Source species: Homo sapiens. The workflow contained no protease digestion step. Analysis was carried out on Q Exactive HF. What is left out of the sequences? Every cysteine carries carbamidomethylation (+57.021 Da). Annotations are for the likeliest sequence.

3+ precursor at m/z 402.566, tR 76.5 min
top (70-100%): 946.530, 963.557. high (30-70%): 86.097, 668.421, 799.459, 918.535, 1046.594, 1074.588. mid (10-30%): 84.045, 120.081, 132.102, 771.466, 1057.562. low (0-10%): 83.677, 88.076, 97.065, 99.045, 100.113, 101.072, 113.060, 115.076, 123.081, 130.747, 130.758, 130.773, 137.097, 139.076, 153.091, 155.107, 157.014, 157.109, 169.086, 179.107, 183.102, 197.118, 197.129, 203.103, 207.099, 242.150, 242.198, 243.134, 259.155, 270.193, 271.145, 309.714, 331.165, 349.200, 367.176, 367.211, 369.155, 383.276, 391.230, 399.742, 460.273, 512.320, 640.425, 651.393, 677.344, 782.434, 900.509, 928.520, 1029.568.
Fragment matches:
132.102,y1
270.193,b2
383.276,b3
512.320,b4
668.421,b5
799.459,b6
946.530,b7
1074.588,b8
242.150,y2-H2O
243.134,y2-NH3
677.344,y5-NH3
651.393,b5-NH3
782.434,b6-NH3
391.230,b6-H2O 2+
928.520,b7-H2O
1057.562,b8-NH3
242.198,a2
640.425,a5
771.466,a6
918.535,a7
1046.594,a8
84.045,immonium E-H2O
86.097,immonium L/I
101.072,immonium Q
120.081,immonium F
Candidate peptides:
  RLLERMFQL: 0.99
Modified residues: none
Intensity explained: 75%
Bond coverage: 7 of 8
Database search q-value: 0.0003
From protein: Glypican-6 (GPC6, Q9Y625)
Species: Homo sapiens
Neutral mass: 1204.676 Da